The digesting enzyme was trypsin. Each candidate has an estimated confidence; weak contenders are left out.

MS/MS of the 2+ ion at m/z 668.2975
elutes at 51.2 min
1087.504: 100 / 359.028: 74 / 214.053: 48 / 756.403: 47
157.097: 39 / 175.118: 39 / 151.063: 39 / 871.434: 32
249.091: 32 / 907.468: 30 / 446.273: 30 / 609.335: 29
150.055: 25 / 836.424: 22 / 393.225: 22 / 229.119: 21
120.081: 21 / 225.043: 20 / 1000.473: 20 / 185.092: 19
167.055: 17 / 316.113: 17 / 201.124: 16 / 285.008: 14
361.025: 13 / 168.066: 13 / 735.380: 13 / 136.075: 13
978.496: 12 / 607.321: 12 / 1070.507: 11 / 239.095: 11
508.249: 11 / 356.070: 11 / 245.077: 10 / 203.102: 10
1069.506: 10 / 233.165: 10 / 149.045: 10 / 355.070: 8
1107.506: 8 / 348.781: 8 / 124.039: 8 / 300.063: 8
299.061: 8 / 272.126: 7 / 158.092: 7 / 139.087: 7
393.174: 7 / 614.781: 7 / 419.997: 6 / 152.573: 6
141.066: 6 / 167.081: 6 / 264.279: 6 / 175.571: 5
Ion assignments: 175.118: y1 +R, 446.273: y4 +GTL, 609.335: y5 +Y, 756.403: y6 +F, 871.434: y7 +D, 1000.473: y8 +E, 1087.504: y9 +S, 249.091: b2 +TM[+15.9949], 158.092: y1-NH3, 185.092: b2-CH4SO, 272.126: b3-CH4SO, 120.081: Imm-F, 136.075: Imm-Y
Proposed sequence: TM[+15.9949]SEDFYGTLR
Conf.: confident, 99%
Elemental formula: C57H86N14O21S
Monoisotopic mass: 1334.5813 Da
Precursor mass error: -0.6 ppm
Explained intensity: 37%
Cleavages seen: 7 of 10
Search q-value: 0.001
Species: Salpingoeca rosetta